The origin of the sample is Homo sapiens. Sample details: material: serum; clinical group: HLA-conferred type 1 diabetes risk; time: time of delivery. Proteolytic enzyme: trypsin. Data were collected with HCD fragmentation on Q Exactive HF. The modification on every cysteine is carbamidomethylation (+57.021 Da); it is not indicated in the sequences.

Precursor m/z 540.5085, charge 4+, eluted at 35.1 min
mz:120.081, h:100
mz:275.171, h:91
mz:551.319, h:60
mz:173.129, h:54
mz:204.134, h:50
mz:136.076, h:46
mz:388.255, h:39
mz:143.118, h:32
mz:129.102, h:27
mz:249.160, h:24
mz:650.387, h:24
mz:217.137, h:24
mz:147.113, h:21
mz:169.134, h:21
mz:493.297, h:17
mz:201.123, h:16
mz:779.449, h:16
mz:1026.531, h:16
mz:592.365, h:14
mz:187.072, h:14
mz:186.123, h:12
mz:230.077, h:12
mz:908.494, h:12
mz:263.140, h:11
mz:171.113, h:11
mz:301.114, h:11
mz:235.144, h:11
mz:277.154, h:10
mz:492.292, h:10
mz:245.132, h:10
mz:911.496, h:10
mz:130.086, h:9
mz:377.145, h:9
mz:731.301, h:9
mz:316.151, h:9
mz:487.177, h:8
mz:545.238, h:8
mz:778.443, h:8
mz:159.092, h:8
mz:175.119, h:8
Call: IMNGEADAMSLDGGFVYIAGK, probability 99%
Calculated monoisotopic mass: 2158.0075 Da
Error: -1.2 ppm
Intensity explained: 82%
Bonds covered: 11 of 20
Precursor neutral mass: 2158.005 Da
Order not shown by the fragments: I1-M2, N3-E5, A6-D7, A8-L11, G13-F15
Annotated peaks: 147.113 [y1]; 204.134 [y2]; 275.171 [y3]; 388.255 [y4]; 551.319 [y5]; 650.387 [y6]; 911.496 [y9]; 1026.531 [y10]; 245.132 [b2]; 545.238 [b5]; 731.301 [b7]; 129.102 [y1-H2O]; 130.086 [y1-NH3]; 186.123 [y2-H2O]; 217.137 [a2]; 173.129 [SL-CO internal]; 187.072 [GE internal]; 201.123 [SL internal]; 230.077 [DGG internal]; 235.144 [VY-CO internal]; 249.160 [YI-CO internal]; 263.140 [VY internal]; 277.154 [YI internal]; 301.114 [NGE internal]; 316.151 [SLD internal]; 377.145 [DGGF internal]; 120.081 [imm F]; 136.076 [imm Y]